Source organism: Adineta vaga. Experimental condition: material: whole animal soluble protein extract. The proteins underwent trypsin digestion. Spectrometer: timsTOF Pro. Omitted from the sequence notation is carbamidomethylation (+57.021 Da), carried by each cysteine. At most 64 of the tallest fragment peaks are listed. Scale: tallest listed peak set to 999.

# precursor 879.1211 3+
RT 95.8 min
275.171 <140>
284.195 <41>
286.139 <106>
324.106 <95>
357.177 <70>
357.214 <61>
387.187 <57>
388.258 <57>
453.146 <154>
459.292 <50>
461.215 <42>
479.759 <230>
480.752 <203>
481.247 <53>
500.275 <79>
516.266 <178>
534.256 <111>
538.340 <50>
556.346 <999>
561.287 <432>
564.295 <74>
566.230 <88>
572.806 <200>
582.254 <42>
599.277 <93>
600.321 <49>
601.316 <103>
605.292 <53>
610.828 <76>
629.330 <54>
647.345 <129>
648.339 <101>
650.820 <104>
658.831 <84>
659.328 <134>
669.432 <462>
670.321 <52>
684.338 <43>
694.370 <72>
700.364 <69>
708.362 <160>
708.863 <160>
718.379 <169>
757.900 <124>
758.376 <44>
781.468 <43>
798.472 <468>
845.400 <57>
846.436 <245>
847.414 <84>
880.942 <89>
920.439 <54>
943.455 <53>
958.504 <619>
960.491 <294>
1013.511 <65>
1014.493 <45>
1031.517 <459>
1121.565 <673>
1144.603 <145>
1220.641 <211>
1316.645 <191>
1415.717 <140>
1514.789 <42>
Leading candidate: not identified
Neutral mass: 2634.341 Da